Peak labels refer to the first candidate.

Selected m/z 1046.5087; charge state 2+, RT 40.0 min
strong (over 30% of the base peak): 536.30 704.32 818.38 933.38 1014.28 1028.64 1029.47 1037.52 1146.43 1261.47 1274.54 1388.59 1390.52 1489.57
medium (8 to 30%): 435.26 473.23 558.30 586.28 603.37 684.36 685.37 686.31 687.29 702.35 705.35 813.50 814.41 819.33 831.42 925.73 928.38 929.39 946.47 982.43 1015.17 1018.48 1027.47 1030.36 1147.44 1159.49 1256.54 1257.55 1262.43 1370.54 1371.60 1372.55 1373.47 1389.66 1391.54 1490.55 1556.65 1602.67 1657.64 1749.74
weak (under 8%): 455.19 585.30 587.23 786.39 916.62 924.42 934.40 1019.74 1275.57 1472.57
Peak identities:
  704.32 y(6)
  1390.52 y(12)
  1489.57 y(13)
  818.38 y(7)
  1261.47 y(11)
  1037.52 p-H2O^2
  933.38 y(8)
  1388.59 b(12)
  1146.43 y(10)
  1274.54 b(11)
  536.30 y(4)
  586.28 b(5)-NH3
  1391.54 y(12) isotope
  1490.55 y(13) isotope
  685.37 b(6)-NH3
  946.47 b(8)
  473.23 b(4)-NH3
  705.35 y(6) isotope
  1262.43 y(11) isotope
  435.26 y(3)
  1371.60 b(12)-NH3
  1602.67 y(14)
  831.42 b(7)
  1027.47 b(9)-H2O
  819.33 y(7) isotope
  1556.65 b(14)
  702.35 b(6)
  603.37 b(5)
  814.41 b(7)-NH3
  1657.64 b(15)
  684.36 b(6)-H2O
  929.39 b(8)-NH3
  1147.44 y(10) isotope
  1389.66 b(12) isotope
  1159.49 b(10)
  1256.54 b(11)-H2O
  1370.54 b(12)-H2O
  813.50 b(7)-H2O
  928.38 b(8)-H2O
  982.43 y(17)^2
  1749.74 y(15)
  934.40 y(8) isotope
  585.30 b(5)-H2O
  1275.57 b(11) isotope
  1472.57 y(13)-NH3
  587.23 b(5)-NH3 isotope
Proposed sequence: QITFIVEDVNDNPATC[+57.0215]QK [99%]
Formula: C89H142N24O32S
Matched intensity: 79%
Cleavages seen: 12 of 17
Observed mass: 2091.003 Da
Peptide ends: one end was not made by the enzyme
Order not fixed by the main ion series: I2-T3, V9-N10, P13-A14, C16-K18

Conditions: Experimental condition: run type: standard; material: synthetic tryptic peptide pool. The instrument in this experiment was Orbitrap Fusion ETD; ions were fragmented by CID. Expect fragment mass errors of up to 0.5 m/z. Origin: chemical peptide synthesis.